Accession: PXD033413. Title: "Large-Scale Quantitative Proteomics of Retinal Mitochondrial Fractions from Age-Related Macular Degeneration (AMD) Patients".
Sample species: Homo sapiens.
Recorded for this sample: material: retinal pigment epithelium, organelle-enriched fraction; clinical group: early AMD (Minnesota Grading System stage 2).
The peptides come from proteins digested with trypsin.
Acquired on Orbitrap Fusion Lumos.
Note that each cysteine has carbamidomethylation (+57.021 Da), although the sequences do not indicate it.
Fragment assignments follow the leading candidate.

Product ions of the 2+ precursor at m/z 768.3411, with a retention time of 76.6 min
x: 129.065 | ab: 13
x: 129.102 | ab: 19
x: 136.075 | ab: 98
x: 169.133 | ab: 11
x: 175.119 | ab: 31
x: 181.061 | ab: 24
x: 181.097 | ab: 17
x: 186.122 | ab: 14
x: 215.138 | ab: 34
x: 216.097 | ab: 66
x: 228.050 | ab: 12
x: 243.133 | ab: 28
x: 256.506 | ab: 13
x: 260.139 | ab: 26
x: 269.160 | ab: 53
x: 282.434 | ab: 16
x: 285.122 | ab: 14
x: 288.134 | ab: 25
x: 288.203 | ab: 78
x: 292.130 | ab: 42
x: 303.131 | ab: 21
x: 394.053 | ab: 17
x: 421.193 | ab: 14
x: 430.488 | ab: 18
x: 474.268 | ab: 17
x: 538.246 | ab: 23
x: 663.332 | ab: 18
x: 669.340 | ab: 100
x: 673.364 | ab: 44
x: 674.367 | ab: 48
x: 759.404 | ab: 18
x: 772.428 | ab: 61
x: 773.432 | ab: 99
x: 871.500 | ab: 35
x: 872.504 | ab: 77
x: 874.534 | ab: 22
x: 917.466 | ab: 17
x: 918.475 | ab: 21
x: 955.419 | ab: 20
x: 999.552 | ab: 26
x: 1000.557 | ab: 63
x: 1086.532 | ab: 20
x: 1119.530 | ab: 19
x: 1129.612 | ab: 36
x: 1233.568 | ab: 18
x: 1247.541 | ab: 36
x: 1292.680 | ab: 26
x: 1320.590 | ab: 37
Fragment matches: 269.160 (y2+ +HI), 669.340 (y6+), 917.466 (y8+ +TF), 1233.568 (y11+ +SND), 1320.590 (y12+ +S), 216.097 (b2+ +SQ), 303.131 (b3+ +S), 285.122 (b3-H2O+), 538.246 (int. PTAMH)
First choice: SQSSNDTFPTAMHI, probability 85%; else other, probability 15%
Precursor error: -3.0 ppm
Bond coverage: 5 of 13
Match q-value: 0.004
Species: Homo sapiens
Specificity: one end was not made by the enzyme
Residues whose order the peaks leave open: S1-Q2, S4-D6, T7-F8, P9-M12, H13-I14